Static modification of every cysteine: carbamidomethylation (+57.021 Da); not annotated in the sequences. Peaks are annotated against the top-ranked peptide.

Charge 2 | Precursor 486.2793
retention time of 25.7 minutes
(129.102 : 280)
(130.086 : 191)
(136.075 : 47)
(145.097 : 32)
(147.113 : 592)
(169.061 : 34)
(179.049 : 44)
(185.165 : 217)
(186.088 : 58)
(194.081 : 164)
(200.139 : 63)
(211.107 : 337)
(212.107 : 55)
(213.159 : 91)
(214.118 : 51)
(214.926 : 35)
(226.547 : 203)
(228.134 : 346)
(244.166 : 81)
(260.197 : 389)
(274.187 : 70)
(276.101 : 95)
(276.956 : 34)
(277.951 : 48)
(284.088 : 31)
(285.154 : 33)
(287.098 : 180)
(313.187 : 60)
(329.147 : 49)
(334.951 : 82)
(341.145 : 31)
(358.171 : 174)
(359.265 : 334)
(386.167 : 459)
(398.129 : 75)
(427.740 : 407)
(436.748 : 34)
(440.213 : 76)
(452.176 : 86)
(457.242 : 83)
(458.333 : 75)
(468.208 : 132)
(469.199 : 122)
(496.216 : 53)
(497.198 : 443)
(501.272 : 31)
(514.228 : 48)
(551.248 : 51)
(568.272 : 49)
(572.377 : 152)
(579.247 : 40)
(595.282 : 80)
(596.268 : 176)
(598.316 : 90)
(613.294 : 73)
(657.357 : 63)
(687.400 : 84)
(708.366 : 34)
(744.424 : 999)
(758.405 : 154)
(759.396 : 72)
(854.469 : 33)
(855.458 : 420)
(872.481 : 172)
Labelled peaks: 129.102 y1-H2O, 130.086 y1-NH3, 147.113 y1, 185.165 VI-CO internal, 186.088 QG internal, 200.139 a2, 211.107 b2-NH3, 213.159 VI internal, 214.118 NV internal, 228.134 b2, 260.197 y2, 285.154 b3, 287.098 GDN internal, 313.187 NVV internal, 329.147 DNV internal, 359.265 y3, 386.167 GDNV internal, 427.740 y8-H2O²⁺, 436.748 y8²⁺, 458.333 y4, 496.216 b5-H2O, 497.198 b5-NH3, 514.228 b5, 572.377 y5, 595.282 b6-H2O, 596.268 b6-NH3, 613.294 b6, 687.400 y6, 744.424 y7, 854.469 y8-H2O, 855.458 y8-NH3, 872.481 y8
Candidate: VQGDNVVIK
Probability: 0.99
Also possible: none close
Modified residues: none | Elemental formula: C42H74N12O14 | Explained intensity: 74% | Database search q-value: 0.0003 | Neutral mass: 970.544 Da | Residues the ladder does not order: none

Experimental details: Sampled organism(s): Fervidobacterium changbaicum. The protease used was trypsin. Tandem mass spectra were obtained on Orbitrap Exploris 480.